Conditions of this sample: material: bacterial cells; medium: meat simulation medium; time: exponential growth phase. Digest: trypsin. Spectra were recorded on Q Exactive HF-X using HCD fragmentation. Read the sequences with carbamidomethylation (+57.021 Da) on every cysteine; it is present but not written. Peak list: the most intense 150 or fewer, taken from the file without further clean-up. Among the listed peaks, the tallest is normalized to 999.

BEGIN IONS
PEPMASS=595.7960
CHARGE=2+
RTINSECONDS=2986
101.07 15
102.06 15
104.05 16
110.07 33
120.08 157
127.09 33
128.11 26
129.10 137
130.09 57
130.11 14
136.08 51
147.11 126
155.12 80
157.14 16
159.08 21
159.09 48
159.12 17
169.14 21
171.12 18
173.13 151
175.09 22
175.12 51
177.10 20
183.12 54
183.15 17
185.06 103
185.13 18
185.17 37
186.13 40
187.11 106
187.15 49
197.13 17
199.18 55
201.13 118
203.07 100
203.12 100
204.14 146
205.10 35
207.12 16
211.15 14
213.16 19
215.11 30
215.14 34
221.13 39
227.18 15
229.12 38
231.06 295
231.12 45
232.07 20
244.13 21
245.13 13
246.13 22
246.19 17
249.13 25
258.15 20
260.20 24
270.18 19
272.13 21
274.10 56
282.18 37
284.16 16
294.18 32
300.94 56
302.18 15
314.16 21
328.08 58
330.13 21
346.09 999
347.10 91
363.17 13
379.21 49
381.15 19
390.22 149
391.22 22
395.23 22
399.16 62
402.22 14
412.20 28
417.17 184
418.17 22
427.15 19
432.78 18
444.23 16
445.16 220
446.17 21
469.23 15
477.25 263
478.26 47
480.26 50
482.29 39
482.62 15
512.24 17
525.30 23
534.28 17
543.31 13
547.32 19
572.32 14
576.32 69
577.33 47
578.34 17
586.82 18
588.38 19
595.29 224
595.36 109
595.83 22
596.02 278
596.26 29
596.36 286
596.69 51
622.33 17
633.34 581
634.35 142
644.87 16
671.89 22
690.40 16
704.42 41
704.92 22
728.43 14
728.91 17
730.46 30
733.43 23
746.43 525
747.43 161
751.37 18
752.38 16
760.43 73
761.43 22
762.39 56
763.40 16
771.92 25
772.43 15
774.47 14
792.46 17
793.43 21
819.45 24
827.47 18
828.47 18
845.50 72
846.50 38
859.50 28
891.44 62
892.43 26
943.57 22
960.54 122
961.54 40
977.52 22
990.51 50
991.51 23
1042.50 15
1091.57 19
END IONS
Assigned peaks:
  147.11 y1
  204.14 y2
  390.22 y3
  477.25 y4
  576.32 y5
  633.34 y6
  746.43 y7
  845.50 y8
  231.06 b2
  346.09 b3
  445.16 b4
  129.10 y1-H2O
  130.09 y1-NH3
  186.13 y2-H2O
  187.11 y2-NH3
  728.43 y7-H2O
  828.47 y8-NH3
  328.08 b3-H2O
  427.15 b4-H2O
  203.07 a2
  417.17 a4
  171.12 internal-IG
  185.17 internal-VI-CO
  213.16 internal-VI
  215.11 internal-DV
  244.13 internal-GVS
  270.18 internal-VIG
  330.13 internal-DDV
  159.09 imm(W)
  130.11 y1-H2O isotope
  232.07 b2 isotope
  347.10 b3 isotope
  391.22 y3 isotope
  418.17 a4 isotope
  446.17 b4 isotope
  478.26 y4 isotope
  577.33 y5 isotope
  634.35 y6 isotope
  747.43 y7 isotope
  846.50 y8 isotope
Putative IDs:
1) DDDVIGVSWGK, 0.99
Modifications: none
Molecular formula: C52H79N13O19
Calculated monoisotopic mass: 1189.5615 Da
Intensity explained: 53%
Cleavages seen: 9 of 10
Taxon: Brochothrix thermosphacta